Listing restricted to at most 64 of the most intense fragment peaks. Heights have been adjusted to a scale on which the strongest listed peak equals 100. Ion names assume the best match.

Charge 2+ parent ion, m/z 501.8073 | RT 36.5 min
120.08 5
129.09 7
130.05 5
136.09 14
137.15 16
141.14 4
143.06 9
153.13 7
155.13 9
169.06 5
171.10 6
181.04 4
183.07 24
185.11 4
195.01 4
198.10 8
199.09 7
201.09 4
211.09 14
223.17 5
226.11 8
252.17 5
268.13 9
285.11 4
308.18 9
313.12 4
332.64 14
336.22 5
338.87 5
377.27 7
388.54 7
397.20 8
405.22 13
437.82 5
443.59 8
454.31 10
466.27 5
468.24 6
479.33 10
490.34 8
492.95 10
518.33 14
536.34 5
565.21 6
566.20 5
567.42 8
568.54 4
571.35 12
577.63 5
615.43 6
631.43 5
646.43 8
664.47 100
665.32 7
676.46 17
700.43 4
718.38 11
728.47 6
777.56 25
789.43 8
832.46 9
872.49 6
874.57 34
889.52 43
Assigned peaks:
m/z 397.20: y3
m/z 454.31: y4
m/z 567.42: y5
m/z 664.47: y6
m/z 777.56: y7
m/z 874.57: y8
m/z 437.82: y8^2
m/z 129.09: b1
m/z 226.11: b2
m/z 646.43: y6-H2O
m/z 198.10: a2
m/z 492.95: precursor-H2O^2
m/z 568.54: y5 13C
m/z 665.32: y6 13C
Possible peptides:
  [+57.0215]-APLPLGHIK 85%
PTMs: carbamidomethylation on the N-terminus; Molecular formula: C47H79N13O11; Calculated mass: 1001.6022 Da; Precursor mass error: -2.1 ppm; Share of listed intensity explained: 36%; Backbone bonds with an ion: 6 of 8; Taxon: Homo sapiens

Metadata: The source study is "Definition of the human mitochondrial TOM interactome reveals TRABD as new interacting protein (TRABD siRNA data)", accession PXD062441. Sampled organism(s): Homo sapiens. Experimental condition: strain: HEK293 Flp-In T-REx; material: whole cell lysate; medium: SILAC DMEM high glucose with 10% dialyzed FBS; time: 72 h after siRNA transfection; silac mix: TRABD siRNA versus non-targeting siRNA. The proteins had been digested by trypsin. MS/MS on Orbitrap Ascend, fragmentation by HCD. Fragment m/z values are accurate only to about 0.5.